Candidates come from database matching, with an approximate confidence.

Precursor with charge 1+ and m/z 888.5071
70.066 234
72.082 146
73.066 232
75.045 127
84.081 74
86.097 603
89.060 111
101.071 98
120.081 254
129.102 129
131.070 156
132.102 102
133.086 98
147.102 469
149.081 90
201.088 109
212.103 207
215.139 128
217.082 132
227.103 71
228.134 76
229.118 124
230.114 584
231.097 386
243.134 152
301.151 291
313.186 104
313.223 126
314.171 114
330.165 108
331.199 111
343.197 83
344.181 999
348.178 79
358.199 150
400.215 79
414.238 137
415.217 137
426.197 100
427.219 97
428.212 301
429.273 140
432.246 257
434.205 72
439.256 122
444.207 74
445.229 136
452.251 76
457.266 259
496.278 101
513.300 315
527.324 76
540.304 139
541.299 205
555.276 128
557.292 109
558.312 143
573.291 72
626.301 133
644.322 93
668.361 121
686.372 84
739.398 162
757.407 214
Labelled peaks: [(86.097, "immonium L/I"), (101.071, "immonium Q"), (132.102, "y1"), (231.097, "b2"), (301.151, "TQA internal"), (313.186, "y3-H2O"), (331.199, "y3"), (343.197, "ITQ internal"), (344.181, "b3"), (414.238, "y4-H2O"), (415.217, "y4-NH3"), (429.273, "a4"), (432.246, "y4"), (439.256, "b4-H2O"), (457.266, "b4"), (540.304, "b5-H2O"), (558.312, "b5"), (668.361, "b6-H2O"), (686.372, "b6"), (739.398, "b7-H2O"), (757.407, "b7")]
ID: TELITQAL [99%]
Modified residues: none
Calculated monoisotopic mass: 887.4964 Da
Precursor mass error: +3.9 ppm
Matched intensity: 42%
Backbone bonds with an ion: 6 of 7
Species: Homo sapiens
Residues the ladder does not order: T1-E2

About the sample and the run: This sample is of Homo sapiens origin. Sample details: strain: HMy2.C1R transfected with HLA-B*40:02; material: B lymphoblastoid cells; extract: HLA class I-bound peptides (W6/32 immunoaffinity, acid elution). Digestion: none; peptides measured without protease treatment. Mass spectrometer: Q Exactive. Fragmentation method: HCD.